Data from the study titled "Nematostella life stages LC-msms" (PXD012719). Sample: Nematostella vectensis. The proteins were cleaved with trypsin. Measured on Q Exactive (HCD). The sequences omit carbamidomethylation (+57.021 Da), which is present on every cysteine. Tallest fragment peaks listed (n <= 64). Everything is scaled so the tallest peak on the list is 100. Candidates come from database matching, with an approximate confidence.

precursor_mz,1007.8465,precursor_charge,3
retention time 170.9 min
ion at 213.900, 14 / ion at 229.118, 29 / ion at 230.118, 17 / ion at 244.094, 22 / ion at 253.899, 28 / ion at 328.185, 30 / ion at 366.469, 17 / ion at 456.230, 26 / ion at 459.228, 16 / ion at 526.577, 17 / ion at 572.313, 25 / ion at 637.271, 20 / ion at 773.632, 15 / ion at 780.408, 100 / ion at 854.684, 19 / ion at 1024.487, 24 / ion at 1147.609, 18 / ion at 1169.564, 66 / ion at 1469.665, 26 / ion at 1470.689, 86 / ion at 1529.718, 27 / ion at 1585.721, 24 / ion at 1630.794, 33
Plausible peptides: {"DLVMLLYETSLLTSGFTLEDPQVHSGR": "90%"}
Calculated mass: 3020.5165 Da
Precursor error: +0.4 ppm
Share of listed intensity explained: 44%
Bond coverage: 9 of 26
Protein: Histidine kinase/HSP90-like ATPase domain-containing protein (NEMVEDRAFT_v1g178640, A7RJ66)
Residues: 655-681
Protein's organism: Nematostella vectensis
Annotation: 780.408 -> y7 | 1630.794 -> y15 | 328.185 -> b3 | 229.118 -> b2 | 1529.718 -> y14 | 456.230 -> y4 | 572.313 -> b5 | 1024.487 -> y9 | 459.228 -> b4